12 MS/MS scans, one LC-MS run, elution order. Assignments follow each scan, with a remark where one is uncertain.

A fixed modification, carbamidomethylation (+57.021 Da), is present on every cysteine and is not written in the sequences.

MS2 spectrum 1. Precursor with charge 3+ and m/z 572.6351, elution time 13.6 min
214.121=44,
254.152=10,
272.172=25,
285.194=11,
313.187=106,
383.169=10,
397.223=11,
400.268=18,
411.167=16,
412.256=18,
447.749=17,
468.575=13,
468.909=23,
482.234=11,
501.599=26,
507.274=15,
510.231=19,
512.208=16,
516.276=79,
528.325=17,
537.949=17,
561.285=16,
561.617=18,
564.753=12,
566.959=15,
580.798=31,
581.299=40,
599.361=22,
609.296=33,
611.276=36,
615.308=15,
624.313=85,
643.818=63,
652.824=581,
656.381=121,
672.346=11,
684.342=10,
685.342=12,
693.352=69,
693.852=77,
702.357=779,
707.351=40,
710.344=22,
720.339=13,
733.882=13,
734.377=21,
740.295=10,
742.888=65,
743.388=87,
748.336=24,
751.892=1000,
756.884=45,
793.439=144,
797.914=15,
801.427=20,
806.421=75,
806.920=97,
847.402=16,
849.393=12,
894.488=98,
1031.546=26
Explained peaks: no assignments
Leading candidate: no confident match
Precursor neutral mass: 1714.883 Da

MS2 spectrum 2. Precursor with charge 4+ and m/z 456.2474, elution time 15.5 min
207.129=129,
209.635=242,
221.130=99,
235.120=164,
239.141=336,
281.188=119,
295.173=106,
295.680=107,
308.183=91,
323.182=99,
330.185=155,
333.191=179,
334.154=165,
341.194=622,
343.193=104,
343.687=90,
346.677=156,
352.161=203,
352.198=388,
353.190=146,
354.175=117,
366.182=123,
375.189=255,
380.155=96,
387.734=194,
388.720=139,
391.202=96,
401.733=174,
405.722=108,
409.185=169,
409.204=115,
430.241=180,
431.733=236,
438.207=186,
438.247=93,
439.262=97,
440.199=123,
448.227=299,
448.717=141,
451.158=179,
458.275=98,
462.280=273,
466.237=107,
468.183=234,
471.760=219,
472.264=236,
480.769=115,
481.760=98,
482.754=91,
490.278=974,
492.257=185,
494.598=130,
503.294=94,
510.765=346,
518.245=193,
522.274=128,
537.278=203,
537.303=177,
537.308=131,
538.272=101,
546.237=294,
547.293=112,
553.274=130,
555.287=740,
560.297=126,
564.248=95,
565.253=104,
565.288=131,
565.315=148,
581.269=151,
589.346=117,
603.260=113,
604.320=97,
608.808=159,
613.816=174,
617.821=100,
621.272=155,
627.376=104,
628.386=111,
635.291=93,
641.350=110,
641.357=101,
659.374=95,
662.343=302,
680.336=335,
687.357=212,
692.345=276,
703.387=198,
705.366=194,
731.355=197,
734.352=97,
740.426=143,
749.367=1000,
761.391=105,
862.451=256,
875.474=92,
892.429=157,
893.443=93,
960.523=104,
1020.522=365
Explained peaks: no assignments
Leading candidate: no confident match
Precursor neutral mass: 1820.960 Da

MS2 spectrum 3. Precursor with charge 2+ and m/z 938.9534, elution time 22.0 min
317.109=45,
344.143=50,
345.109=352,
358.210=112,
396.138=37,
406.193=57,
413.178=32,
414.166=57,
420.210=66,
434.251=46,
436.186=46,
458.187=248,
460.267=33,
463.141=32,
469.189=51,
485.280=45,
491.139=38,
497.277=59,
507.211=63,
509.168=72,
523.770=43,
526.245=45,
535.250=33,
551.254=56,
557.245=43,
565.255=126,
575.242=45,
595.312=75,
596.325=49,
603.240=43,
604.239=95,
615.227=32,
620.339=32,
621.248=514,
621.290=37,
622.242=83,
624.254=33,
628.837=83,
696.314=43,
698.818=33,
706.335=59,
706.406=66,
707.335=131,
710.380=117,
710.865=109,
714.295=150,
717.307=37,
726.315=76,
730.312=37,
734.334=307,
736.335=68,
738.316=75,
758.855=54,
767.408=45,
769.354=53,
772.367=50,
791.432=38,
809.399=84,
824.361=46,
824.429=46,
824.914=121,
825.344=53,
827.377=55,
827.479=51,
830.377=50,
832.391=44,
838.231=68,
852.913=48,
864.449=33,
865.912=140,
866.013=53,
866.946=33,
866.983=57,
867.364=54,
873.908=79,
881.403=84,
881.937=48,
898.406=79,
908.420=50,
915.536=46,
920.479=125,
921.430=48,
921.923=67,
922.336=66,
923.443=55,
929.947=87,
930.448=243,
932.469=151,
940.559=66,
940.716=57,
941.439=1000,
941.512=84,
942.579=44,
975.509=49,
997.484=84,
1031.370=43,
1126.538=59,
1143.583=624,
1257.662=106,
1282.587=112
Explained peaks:
595.312 y(5)
523.770 y(9)^2
1143.583 y(10)
628.837 y(11)^2
710.380 y(12)^2
824.429 y(14)^2
881.937 y(15)^2
345.109 b(3)
458.187 b(4)
621.248 b(5)
734.334 b(6)
1282.587 b(11)
865.912 b(15)^2
1126.538 y(10)-NH3
603.240 b(5)-H2O
717.307 b(6)-NH3
317.109 a(3)
929.947 precursor-H2O^2
930.448 precursor-NH3^2
434.251 internal-PAHK
507.211 internal-DDIY
Leading candidate: NDDIYIPAHKDGYEVK
How sure: very high
Next best: none
Theoretical neutral mass: 1875.9003 Da
Share of listed intensity explained: 36%
Precursor neutral mass: 1875.892 Da

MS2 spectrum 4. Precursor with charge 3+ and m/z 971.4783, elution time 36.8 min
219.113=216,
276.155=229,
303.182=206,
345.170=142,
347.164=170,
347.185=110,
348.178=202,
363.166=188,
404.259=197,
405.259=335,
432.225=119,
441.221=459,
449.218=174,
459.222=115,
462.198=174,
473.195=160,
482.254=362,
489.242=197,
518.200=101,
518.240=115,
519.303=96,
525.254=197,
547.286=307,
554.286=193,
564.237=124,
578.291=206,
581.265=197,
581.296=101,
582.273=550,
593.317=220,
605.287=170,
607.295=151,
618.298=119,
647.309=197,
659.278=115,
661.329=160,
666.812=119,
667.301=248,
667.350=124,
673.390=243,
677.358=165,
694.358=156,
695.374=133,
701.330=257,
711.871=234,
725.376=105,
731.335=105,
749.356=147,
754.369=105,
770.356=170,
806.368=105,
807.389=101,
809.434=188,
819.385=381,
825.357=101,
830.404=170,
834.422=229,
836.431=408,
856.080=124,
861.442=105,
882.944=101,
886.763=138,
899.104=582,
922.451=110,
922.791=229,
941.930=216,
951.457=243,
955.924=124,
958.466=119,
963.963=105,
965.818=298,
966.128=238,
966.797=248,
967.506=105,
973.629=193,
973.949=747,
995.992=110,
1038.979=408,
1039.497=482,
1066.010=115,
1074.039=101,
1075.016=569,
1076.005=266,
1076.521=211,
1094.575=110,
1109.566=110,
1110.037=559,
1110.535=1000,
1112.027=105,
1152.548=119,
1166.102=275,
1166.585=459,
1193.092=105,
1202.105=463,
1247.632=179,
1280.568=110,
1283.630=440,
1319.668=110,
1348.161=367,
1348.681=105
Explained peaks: no assignments
Leading candidate: no confident match
Precursor neutral mass: 2911.413 Da

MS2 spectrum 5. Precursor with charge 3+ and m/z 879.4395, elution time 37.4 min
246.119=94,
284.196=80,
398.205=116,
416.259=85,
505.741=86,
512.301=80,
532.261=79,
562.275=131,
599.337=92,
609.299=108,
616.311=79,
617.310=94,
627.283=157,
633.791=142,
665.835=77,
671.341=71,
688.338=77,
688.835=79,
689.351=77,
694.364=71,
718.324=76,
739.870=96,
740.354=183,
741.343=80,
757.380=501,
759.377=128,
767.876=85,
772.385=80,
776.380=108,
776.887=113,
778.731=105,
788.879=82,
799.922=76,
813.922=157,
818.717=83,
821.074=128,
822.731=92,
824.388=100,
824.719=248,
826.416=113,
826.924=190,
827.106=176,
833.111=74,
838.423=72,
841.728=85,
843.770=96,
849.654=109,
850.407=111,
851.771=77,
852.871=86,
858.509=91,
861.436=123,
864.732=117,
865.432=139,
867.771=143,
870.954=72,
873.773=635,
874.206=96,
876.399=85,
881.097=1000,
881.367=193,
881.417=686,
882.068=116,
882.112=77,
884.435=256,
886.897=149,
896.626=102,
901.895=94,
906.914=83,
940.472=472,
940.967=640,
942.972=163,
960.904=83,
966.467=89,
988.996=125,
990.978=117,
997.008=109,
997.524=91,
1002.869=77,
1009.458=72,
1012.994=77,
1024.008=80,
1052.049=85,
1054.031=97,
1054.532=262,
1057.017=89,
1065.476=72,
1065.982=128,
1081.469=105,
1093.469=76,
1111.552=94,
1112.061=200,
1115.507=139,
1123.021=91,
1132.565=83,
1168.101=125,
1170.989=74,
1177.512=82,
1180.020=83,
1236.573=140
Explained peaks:
609.299 y(5)
505.741 y(9)^2
562.275 y(10)^2
826.416 y(15)^2
940.472 y(17)^2
997.008 y(18)^2
1054.031 y(19)^2
757.380 b(8)
813.922 b(16)^2
870.954 b(17)^2
617.310 y(11)-H2O^2
398.205 b(5)-H2O
627.283 b(7)-NH3
740.354 b(8)-NH3
873.773 precursor-NH3^3
826.924 y(15)^2 13C
940.967 y(17)^2 13C
Leading candidate: ASGSLNNILDTNKGQINGMVSNFNK
How sure: high
Next best: none
Theoretical neutral mass: 2635.3024 Da
Share of listed intensity explained: 27%
Precursor neutral mass: 2635.297 Da

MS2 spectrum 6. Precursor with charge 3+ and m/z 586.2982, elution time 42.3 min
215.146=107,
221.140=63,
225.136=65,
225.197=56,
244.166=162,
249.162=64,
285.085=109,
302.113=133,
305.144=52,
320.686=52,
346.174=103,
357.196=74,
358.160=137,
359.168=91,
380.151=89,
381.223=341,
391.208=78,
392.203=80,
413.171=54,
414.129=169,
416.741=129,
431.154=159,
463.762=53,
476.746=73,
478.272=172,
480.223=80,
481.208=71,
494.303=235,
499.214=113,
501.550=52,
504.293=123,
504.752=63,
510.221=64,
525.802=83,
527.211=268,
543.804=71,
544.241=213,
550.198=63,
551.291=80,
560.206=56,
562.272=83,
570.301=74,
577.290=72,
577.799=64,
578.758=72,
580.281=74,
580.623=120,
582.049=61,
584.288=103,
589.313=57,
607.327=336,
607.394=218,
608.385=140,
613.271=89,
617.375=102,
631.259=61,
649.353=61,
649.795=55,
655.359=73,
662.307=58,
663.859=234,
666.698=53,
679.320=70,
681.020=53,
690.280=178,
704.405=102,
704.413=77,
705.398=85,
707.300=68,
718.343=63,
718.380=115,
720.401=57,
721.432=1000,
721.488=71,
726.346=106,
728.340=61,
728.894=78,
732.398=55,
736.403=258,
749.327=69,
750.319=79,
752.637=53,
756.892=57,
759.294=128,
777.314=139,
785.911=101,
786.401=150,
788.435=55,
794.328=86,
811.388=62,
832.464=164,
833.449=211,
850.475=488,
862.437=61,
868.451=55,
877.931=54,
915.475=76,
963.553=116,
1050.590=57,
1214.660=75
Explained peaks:
244.166 y(2)
381.223 y(3)
494.303 y(4)
607.394 y(5)
721.432 y(6)
850.475 y(7)
963.553 y(8)
1050.590 y(9)
525.802 y(9)^2
607.327 y(10)^2
785.911 y(13)^2
302.113 b(2)
431.154 b(3)
544.241 b(4)
707.300 b(5)
794.328 b(6)
704.413 y(6)-NH3
832.464 y(7)-H2O
833.449 y(7)-NH3
416.741 y(7)-H2O^2
655.359 y(11)-NH3^2
580.623 precursor-NH3^3
358.160 internal-DEI
478.272 internal-NLIH
Leading candidate: WDEIYSLENLIHPK
How sure: very high
Next best: none
Theoretical neutral mass: 1755.8832 Da
Share of listed intensity explained: 43%
Precursor neutral mass: 1755.873 Da

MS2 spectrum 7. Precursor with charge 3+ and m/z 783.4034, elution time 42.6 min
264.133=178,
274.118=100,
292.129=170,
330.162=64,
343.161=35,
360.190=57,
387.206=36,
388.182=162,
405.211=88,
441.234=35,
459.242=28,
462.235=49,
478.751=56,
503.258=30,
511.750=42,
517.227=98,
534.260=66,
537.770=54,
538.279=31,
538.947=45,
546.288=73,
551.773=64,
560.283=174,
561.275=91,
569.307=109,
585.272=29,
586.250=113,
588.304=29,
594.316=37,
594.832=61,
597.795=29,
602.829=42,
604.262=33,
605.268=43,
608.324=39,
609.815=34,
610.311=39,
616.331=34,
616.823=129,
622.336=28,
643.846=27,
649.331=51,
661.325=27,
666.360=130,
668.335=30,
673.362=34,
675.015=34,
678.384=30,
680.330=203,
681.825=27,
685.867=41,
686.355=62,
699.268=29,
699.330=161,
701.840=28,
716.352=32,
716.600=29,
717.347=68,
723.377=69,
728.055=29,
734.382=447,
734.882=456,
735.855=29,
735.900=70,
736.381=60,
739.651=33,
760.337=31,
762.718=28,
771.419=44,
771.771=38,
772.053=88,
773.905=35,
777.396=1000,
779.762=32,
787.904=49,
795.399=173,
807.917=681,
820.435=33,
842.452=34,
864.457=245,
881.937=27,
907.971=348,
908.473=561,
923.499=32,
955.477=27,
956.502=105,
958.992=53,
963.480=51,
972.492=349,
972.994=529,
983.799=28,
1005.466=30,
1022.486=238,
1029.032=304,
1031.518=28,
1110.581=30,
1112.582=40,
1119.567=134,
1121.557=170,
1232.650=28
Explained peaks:
569.307 y(4)
795.399 y(6)
923.499 y(7)
685.867 y(11)^2
807.917 y(13)^2
864.457 y(14)^2
907.971 y(15)^2
972.492 y(16)^2
1029.032 y(17)^2
1110.581 y(18)^2
292.129 b(2)
405.211 b(3)
534.260 b(4)
734.382 b(6)
777.396 b(13)^2
680.330 y(5)-H2O
1119.567 y(9)-NH3
963.480 y(16)-H2O^2
274.118 b(2)-H2O
387.206 b(3)-H2O
388.182 b(3)-NH3
517.227 b(4)-NH3
604.262 b(5)-NH3
716.352 b(6)-H2O
717.347 b(6)-NH3
881.937 b(15)-NH3^2
955.477 b(16)-NH3^2
264.133 a(2)
673.362 internal-PFSNVK
908.473 y(15)^2 13C
972.994 y(16)^2 13C
Leading candidate: QYIESIFPFSNVKPEFFQK
How sure: very high
Next best: none
Theoretical neutral mass: 2347.1889 Da
Share of listed intensity explained: 60%
Precursor neutral mass: 2347.188 Da

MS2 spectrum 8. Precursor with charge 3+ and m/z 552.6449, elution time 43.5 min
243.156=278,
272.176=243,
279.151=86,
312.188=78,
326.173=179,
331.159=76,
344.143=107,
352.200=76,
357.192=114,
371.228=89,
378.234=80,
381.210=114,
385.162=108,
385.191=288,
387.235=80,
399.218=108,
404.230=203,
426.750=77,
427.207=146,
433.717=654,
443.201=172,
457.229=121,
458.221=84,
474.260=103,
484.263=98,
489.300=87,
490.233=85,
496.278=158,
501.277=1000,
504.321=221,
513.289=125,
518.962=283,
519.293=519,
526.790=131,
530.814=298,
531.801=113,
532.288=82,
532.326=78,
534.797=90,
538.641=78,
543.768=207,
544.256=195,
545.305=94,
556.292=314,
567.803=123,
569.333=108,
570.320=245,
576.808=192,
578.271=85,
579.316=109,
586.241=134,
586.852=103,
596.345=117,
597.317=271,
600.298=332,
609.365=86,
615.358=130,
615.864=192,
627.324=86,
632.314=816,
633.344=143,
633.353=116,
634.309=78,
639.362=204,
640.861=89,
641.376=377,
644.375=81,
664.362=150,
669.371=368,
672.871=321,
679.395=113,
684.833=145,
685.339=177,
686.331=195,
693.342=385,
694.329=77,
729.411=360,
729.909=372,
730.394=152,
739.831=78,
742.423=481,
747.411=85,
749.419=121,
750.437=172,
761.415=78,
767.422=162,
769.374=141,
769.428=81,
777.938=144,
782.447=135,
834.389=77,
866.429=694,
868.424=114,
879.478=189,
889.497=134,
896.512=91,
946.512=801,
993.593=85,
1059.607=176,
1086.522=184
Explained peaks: no assignments
Leading candidate: unidentified
Precursor neutral mass: 1654.913 Da

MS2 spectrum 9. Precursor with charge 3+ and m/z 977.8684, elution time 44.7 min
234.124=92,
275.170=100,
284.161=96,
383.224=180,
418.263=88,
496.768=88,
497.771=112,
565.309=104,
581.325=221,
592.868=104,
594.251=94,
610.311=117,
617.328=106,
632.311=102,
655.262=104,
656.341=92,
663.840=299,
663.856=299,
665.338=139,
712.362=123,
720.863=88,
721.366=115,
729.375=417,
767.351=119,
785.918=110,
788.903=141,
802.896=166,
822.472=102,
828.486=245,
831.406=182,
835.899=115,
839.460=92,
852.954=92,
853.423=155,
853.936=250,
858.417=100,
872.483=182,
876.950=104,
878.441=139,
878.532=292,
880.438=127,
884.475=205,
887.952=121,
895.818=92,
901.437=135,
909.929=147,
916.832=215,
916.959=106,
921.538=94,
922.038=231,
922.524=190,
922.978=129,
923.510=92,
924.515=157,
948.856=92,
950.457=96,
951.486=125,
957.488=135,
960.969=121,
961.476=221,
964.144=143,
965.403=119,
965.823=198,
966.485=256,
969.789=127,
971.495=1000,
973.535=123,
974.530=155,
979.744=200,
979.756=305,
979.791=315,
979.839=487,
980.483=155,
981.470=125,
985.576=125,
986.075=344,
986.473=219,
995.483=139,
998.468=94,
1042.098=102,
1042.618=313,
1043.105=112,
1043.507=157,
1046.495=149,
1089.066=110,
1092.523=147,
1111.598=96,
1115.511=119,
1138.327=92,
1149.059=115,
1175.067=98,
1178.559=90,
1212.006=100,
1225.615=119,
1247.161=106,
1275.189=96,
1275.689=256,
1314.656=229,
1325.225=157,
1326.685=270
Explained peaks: no assignments
Leading candidate: not identified
Precursor neutral mass: 2930.583 Da

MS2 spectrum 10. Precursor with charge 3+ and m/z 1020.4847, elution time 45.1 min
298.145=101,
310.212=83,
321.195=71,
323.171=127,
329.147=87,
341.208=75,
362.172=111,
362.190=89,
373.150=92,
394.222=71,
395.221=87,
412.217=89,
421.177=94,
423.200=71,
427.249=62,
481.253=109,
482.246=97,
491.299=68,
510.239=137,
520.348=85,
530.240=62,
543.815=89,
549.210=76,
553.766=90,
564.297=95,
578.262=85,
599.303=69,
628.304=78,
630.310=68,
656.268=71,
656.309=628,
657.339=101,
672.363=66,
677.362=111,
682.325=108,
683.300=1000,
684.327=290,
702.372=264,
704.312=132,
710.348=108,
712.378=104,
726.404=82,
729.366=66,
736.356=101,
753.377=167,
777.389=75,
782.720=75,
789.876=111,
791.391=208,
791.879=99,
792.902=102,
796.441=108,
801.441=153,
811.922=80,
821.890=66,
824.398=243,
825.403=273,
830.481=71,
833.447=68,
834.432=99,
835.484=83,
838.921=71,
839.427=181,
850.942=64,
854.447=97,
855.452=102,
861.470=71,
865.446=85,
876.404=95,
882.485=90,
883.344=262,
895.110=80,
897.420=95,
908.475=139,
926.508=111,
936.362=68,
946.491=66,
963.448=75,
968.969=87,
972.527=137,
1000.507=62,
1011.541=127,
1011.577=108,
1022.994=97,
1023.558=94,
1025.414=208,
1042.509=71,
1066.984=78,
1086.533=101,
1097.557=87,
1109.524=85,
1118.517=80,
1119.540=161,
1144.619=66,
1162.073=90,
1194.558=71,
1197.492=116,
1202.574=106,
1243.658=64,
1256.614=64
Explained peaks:
423.200 y(3)
883.344 y(7)
1025.414 y(9)
1197.492 y(11)
683.300 y(13)^2
1118.517 y(21)^2
1202.574 y(23)^2
362.172 b(3)
656.309 b(5)
824.398 b(7)
936.362 y(8)-H2O
968.969 y(18)-NH3^2
1086.533 y(21)-CH4SO^2
1109.524 y(21)-H2O^2
323.171 internal-PAPG
412.217 internal-PAATA
657.339 internal-PGQFIN
Leading candidate: VFDFFPAPGQFINTLPAATAADTDETM[Oxidation]R
How sure: high
Next best: none
Theoretical neutral mass: 3058.4382 Da
Share of listed intensity explained: 30%
Precursor neutral mass: 3058.432 Da

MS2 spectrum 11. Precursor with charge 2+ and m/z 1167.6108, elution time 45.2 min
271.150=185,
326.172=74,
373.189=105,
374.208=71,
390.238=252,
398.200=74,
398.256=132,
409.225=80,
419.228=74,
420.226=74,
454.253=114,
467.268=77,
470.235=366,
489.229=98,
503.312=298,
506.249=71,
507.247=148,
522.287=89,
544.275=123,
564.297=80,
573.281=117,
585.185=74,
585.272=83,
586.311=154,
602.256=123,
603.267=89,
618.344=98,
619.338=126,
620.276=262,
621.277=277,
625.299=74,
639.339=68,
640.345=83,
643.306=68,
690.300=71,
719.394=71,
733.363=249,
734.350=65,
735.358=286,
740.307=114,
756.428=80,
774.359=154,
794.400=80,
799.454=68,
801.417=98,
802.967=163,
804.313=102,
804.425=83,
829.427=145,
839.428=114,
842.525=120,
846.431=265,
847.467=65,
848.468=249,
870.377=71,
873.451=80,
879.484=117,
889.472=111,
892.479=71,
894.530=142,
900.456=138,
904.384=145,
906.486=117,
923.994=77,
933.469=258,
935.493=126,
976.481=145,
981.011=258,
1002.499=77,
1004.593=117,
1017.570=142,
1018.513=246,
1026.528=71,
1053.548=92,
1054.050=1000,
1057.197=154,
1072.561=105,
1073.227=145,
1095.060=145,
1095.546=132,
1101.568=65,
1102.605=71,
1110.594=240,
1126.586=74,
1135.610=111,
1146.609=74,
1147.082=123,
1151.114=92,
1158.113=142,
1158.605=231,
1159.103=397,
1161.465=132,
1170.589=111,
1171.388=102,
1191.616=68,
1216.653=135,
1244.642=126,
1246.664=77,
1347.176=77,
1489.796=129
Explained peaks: no assignments
Leading candidate: unassigned
Precursor neutral mass: 2333.207 Da
Seems to contain ions of: DIPYMLISSVAQQGLTDLKDK, 2+, precursor 1168.11. Ions: b(3) 326.172, y(5) 618.344, b(5) 620.276, y(6) 719.394, b(6) 733.363, b(8) 933.469, y(11) 1216.653

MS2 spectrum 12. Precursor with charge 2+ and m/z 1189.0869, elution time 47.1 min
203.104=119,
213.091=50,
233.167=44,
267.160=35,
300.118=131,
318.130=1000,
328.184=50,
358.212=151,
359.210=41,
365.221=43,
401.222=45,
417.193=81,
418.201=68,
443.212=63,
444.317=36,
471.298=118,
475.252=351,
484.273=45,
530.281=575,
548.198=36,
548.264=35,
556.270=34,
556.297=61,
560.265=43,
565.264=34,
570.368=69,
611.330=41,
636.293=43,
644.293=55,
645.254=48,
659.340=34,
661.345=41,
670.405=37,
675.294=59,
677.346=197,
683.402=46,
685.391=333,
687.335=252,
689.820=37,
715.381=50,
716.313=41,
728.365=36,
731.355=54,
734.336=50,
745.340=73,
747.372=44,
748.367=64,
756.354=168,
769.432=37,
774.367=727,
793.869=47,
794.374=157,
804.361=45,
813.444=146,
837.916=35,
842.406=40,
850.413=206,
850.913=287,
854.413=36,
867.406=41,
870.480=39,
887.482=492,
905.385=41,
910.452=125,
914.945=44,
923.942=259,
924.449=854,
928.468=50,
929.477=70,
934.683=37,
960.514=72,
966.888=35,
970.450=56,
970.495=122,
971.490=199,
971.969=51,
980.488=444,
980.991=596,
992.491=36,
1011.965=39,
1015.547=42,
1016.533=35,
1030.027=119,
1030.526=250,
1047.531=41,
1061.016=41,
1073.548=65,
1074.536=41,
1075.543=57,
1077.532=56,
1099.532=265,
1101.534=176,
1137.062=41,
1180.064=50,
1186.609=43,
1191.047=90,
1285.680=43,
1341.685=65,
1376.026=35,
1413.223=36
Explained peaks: no assignments
Leading candidate: no confident match
Precursor neutral mass: 2376.159 Da

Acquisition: The sample was sourced from Flavobacterium sp. F52. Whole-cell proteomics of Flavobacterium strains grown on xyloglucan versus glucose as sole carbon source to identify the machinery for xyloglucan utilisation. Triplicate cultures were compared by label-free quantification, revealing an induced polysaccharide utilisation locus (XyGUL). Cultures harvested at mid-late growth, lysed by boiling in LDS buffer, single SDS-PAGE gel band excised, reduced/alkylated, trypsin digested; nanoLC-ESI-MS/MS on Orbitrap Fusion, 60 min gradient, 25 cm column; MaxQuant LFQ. Sample conditions: strain: DSM2064 (UW101); material: whole cells; medium: minimal A medium with glucose. Proteins were digested with trypsin. The data come from Orbitrap Fusion.